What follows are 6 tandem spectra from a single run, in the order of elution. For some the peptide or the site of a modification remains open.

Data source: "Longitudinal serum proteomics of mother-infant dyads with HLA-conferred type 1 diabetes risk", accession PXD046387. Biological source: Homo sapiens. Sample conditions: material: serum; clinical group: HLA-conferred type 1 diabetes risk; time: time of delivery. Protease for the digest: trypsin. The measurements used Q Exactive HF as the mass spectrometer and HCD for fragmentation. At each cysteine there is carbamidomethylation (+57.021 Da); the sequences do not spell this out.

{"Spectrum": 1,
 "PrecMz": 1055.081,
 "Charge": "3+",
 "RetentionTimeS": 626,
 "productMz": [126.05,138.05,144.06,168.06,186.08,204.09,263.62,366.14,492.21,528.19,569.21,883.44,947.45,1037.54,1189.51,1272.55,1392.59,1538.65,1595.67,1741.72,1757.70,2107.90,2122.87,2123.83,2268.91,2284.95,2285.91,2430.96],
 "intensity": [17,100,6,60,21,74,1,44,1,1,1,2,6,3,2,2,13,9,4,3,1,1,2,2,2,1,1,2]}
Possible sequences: none found
Observed mass: 3162.221 Da

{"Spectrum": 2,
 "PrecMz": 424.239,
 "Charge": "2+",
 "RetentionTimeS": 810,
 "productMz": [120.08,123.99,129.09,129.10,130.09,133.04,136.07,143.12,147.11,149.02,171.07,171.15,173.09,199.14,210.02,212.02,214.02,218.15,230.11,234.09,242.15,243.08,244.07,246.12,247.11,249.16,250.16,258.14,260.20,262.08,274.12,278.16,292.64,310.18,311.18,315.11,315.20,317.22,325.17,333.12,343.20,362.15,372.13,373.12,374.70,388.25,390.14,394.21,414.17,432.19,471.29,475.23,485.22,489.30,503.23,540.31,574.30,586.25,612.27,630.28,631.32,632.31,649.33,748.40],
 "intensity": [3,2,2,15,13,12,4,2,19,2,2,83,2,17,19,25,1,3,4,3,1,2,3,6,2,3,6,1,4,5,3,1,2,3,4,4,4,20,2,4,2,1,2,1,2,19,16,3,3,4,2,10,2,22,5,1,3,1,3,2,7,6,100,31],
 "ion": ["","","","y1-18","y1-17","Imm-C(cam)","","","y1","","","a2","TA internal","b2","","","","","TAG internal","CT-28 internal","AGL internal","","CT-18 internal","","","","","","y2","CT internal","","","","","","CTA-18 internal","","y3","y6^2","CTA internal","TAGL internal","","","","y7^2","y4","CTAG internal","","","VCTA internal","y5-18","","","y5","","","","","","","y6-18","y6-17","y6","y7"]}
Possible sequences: {"VVCTAGLK": "confident"}
Molecular formula: C36H66N10O11S; Share of listed intensity explained: 75%; Organism: Homo sapiens; Observed mass: 846.463 Da; Order not fixed by the main ion series: none

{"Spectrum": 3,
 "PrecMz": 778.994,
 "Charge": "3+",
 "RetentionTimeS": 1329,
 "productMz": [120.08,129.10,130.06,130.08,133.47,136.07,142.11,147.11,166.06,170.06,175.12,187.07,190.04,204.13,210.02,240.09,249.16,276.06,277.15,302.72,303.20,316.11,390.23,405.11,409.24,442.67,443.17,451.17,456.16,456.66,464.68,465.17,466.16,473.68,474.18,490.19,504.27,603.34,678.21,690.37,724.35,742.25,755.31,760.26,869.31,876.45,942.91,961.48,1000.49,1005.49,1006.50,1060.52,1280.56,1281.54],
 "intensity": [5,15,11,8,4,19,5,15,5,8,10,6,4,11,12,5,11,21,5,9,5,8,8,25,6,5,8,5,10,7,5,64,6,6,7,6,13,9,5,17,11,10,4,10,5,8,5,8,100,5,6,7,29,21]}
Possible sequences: no peptide assigned
Observed mass: 2333.960 Da

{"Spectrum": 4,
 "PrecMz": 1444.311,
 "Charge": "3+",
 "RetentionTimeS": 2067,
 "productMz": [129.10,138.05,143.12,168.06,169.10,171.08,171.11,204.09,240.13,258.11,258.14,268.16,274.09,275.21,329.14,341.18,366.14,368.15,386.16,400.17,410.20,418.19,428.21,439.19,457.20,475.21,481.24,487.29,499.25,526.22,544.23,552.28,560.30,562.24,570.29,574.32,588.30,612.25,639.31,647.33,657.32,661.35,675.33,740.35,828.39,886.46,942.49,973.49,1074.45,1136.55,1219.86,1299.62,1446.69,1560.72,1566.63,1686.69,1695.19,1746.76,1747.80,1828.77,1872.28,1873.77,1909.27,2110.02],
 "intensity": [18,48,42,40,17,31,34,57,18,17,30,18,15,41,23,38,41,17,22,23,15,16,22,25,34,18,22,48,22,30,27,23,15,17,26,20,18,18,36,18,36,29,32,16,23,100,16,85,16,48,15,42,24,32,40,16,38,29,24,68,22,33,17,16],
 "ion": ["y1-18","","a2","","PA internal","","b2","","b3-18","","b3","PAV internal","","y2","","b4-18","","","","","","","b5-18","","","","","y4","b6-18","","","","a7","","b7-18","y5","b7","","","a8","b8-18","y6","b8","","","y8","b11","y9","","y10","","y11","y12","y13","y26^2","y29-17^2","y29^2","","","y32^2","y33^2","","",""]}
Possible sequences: {"GISTSAASPAVGTVGMDMDEDDDFSKWNFYYSPQSSPDKK": "fairly confident"}
Molecular formula: C188H276N46O68S2; Share of listed intensity explained: 57%; Organism: Homo sapiens; Observed mass: 4329.911 Da; Order not fixed by the main ion series: G1-I2, T4-A7, P9-V11, G12-V14, G15-W27, P33-Q34, P37-D38

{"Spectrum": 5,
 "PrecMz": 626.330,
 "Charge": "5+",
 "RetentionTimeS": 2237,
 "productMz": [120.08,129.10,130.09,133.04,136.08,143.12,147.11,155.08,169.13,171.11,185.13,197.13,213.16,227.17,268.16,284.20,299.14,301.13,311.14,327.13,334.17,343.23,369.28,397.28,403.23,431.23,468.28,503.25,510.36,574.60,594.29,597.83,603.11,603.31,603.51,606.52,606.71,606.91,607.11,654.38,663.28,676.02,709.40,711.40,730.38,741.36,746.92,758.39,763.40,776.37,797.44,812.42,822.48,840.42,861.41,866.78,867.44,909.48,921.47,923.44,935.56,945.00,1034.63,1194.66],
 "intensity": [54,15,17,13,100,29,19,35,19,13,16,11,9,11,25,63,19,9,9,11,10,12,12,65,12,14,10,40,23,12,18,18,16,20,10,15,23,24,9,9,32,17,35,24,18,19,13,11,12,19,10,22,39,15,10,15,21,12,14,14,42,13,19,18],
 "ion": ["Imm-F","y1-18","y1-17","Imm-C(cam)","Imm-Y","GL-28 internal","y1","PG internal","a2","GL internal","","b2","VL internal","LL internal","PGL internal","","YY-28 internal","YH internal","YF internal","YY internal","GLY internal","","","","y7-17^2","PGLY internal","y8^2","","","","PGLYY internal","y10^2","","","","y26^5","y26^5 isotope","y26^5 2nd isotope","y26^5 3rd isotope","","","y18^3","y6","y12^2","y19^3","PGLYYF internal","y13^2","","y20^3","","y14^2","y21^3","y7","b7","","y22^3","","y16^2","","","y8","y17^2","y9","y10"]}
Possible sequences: {"VPGLYYFVYHASHTANLCVLLYRSGVK": "confident"}
Molecular formula: C147H219N37O37S; Share of listed intensity explained: 68%; Organism: Homo sapiens; Observed mass: 3126.614 Da; Order not fixed by the main ion series: G3-Y5, S12-H13, N16-L17, Y22-V26

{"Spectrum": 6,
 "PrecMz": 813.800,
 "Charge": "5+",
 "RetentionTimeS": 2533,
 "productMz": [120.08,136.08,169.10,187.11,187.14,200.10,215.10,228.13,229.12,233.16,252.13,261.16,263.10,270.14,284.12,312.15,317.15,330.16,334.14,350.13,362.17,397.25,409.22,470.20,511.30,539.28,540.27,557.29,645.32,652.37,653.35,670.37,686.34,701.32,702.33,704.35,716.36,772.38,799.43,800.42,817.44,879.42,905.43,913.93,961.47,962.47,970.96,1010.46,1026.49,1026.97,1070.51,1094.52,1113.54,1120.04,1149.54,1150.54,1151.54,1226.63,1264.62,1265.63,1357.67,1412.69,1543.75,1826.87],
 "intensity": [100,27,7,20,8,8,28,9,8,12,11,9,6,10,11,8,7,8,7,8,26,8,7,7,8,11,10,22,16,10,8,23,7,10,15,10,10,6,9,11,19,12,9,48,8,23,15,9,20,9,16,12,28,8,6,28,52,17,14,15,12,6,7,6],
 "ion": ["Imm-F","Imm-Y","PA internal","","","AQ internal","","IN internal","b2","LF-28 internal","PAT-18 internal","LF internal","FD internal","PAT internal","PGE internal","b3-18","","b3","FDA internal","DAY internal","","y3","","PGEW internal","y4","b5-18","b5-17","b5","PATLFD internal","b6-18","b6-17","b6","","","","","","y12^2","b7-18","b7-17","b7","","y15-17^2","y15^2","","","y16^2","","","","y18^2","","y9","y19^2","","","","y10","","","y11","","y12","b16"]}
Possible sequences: {"IDTINLFPATLFDAYMVAQNPGEWMLSCQNLNHLK": "fairly confident"}
Molecular formula: C183H278N46O53S3; Share of listed intensity explained: 62%; Organism: Homo sapiens; Observed mass: 4063.964 Da; Order not fixed by the main ion series: I1-D2, I4-N5, P8-M16, A18-Q19, P21-E23, S27-L31, H33-K35